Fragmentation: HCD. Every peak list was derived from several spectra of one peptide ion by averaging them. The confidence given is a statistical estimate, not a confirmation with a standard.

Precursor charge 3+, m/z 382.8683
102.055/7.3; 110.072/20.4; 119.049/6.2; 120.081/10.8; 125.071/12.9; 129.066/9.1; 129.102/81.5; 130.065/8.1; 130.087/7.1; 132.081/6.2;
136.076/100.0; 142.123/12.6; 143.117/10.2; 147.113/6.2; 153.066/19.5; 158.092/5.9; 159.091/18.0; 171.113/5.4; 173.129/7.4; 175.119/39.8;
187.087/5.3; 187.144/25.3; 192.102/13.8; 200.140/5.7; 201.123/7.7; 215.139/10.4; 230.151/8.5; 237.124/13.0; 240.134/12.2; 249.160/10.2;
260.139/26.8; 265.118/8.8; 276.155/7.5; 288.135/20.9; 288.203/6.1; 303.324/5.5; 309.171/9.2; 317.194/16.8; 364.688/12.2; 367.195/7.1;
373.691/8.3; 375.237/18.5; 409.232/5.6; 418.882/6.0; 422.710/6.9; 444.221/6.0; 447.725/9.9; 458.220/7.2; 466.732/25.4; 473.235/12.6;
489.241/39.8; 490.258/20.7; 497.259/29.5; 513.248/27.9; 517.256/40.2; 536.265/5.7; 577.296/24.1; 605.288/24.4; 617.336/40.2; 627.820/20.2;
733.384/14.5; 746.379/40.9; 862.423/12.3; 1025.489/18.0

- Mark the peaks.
  175.119 (y_1 +R), 317.194 (y_3 +AA), 489.241 (y_5 +GD), 617.336 (y_6 +K), 309.171 (y_6²⁺), 746.379 (y_7 +E), 373.691 (y_7²⁺), 466.732 (y_8²⁺ +W), 517.256 (y_9²⁺ +T), 215.139 (b_2 +IT), 158.092 (y_1-NH3), 364.688 (y_7-H2O²⁺), 458.220 (y_8-NH3²⁺), 187.144 (a_2), 444.221 (int. WEK), 102.055 (immonium E), 159.091 (immonium W)

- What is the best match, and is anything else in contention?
  ITWEKGDAAR
Conf.: 0.99